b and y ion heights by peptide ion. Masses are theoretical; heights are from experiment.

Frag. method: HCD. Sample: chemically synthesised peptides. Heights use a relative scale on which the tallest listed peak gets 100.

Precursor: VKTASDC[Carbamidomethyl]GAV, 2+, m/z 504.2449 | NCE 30
118.0863[100] "y1" | 189.1234[34] "y2" | 228.1707[21] "b2" | 246.1448[7] "y3" | 329.2183[3] "b3" | 381.6762[3] "b7^2" | 400.2554[9] "b4" | 406.1755[13] "y4" |
410.1869[14] "b8^2" | 445.7055[11] "b9^2" | 487.2875[6] "b5" | 521.2025[2] "y5" | 602.3144[11] "b6" | 608.2344[5] "y6" | 762.3451[13] "b7" | 780.3193[8] "y8" |
819.3665[83] "b8" | 890.4036[89] "b9" | 908.4142[16] "y9"

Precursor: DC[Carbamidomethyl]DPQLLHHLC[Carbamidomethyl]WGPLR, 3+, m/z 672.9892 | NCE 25
276.0649[21] "b2" | 391.0918[25] "b3" | 519.7687[4] "y8^2" | 588.2982[11] "y9^2" | 644.8402[11] "y10^2" | 701.3823[7] "y11^2" | 788.3872[4] "y6" | 813.9379[100] "y13^2" |
871.4514[50] "y14^2"

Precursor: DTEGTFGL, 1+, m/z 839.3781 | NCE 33
132.1019[13] "y1" | 189.1234[40] "y2" | 217.0819[96] "b2" | 336.1918[100] "y3" | 346.1245[51] "b3" | 403.1460[73] "b4" | 437.2395[11] "y4" | 494.2609[9] "y5" |
504.1936[67] "b5" | 651.2620[9] "b6" | 708.2835[7] "b7"

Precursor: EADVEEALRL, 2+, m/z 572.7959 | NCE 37
132.1019[2] "y1" | 201.0870[7] "b2" | 288.2030[15] "y2" | 316.1139[15] "b3" | 401.2871[10] "y3" | 415.1823[2] "b4" | 472.3242[35] "y4" | 544.2249[2] "b5" |
601.3668[57] "y5" | 730.4094[100] "y6" | 829.4778[26] "y7" | 944.5048[33] "y8" | 1015.5419[5] "y9"

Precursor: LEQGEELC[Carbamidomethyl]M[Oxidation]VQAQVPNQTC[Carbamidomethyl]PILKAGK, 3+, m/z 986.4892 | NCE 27
147.1128[4] "y1" | 204.1343[7] "y2" | 243.1339[29] "b2" | 275.1714[18] "y3" | 371.1925[15] "b3" | 403.2664[21] "y4" | 428.2140[5] "b4" | 516.3504[9] "y5" |
557.2566[11] "b5" | 558.3157[4] "y10^2" | 629.4344[3] "y6" | 663.8635[90] "y12^2" | 686.2991[12] "b6" | 713.3978[12] "y13^2" | 726.4872[27] "y7" | 777.4271[3] "y14^2" |
799.3832[10] "b7" | 812.9456[4] "y15^2" | 876.9749[8] "y16^2" | 886.5179[12] "y8" | 926.5091[3] "y17^2" | 959.4139[4] "b8" | 1000.0268[5] "y18^2" | 1080.0421[13] "y19^2" |
1106.4492[6] "b9" | 1115.6241[3] "y10" | 1136.5841[6] "y20^2" | 1201.1055[5] "y21^2" | 1205.5177[7] "b10" | 1229.6671[4] "y11" | 1294.1375[7] "y23^2" | 1326.7198[100] "y12" |
1333.5763[6] "b11" | 1358.1667[3] "y24^2" | 1404.6134[5] "b12" | 1425.7882[8] "y13" | 1553.8468[4] "y14" | 1624.8839[3] "y15" | 1631.7404[5] "b14" | 1752.9425[2] "y16"

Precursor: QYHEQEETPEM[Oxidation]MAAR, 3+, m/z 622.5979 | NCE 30
175.1190[6] "y1" | 246.1561[3] "y2" | 298.1382[2] "y5^2" | 317.1932[10] "y3" | 408.1696[6] "b6^2" | 411.1859[100] "y7^2" | 429.1881[5] "b3" | 448.2337[15] "y4" |
461.7097[12] "y8^2" | 472.6909[8] "b7^2" | 523.2147[2] "b8^2" | 558.2307[7] "b4" | 595.2690[25] "y5" | 686.2892[7] "b5" | 724.3116[18] "y6" | 815.3318[13] "b6" |
821.3644[68] "y7" | 922.4121[9] "y8" | 944.3745[18] "b7" | 1045.4221[14] "b8"